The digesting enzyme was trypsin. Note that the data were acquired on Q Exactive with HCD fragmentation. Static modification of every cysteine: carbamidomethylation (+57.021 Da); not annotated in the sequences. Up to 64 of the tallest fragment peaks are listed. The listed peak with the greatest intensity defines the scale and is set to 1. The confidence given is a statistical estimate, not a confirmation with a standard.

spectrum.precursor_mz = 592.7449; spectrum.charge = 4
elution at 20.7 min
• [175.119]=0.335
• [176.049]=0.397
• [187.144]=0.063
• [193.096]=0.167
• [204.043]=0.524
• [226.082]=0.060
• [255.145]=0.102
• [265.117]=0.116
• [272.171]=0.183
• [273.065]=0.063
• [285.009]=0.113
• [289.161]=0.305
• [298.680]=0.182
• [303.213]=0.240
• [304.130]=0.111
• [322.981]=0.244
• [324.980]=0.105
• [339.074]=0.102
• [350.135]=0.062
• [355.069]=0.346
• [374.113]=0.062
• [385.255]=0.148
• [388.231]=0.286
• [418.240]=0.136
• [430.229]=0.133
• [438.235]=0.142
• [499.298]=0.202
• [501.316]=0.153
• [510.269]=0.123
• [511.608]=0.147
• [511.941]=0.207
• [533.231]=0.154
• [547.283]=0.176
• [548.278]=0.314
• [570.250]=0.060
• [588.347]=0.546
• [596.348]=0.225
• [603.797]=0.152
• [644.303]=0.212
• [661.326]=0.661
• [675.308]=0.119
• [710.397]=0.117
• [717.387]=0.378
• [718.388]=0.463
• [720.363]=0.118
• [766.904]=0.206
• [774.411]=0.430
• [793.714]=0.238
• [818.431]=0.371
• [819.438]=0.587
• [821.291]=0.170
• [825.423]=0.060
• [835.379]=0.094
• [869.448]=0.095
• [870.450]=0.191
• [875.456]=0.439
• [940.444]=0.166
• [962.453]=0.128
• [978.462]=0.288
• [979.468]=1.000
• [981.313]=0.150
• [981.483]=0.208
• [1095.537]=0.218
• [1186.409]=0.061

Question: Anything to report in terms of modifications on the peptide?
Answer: No.

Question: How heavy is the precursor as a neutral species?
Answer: 2366.950 Da; that is (m/z − 1.00728) times 4.

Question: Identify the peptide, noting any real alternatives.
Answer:
1. SGSYHCECYEGYTLNEDRK [almost certain]

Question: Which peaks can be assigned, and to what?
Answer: 303.213 -> y2 | 418.240 -> y3 | 547.283 -> y4 | 661.326 -> y5 | 774.411 -> y6 | 875.456 -> y7 | 438.235 -> y7²⁺ | 1095.537 -> y9 | 548.278 -> y9²⁺ | 821.291 -> b7 | 981.313 -> b8 | 644.303 -> y5-NH3 | 603.797 -> y10-H2O²⁺ | 350.135 -> internal YEG

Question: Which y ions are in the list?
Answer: y2, y3, y4, y5, y6, y7 and y9.

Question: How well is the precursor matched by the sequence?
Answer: Error -1.1 ppm vs. calculated m/z 592.7456.